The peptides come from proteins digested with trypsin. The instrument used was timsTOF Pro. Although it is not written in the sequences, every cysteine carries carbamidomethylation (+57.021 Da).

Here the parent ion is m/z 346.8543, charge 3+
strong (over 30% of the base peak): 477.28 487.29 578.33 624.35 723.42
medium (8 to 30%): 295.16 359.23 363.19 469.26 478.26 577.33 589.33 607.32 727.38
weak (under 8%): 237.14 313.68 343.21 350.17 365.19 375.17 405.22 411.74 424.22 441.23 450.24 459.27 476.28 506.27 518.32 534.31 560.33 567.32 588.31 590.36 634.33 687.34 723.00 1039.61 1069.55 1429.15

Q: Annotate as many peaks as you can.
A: 359.23 is y3; 365.19 is internal VHQ; 411.74 is y7 2+; 424.22 is b8-NH3 2+; 450.24 is internal HQLA; 487.29 is y4; 607.32 is y5-NH3; 624.35 is y5; 723.42 is y6

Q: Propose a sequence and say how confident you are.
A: ESVVHQLAR
Conf.: 90%

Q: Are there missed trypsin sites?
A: Zero missed sites.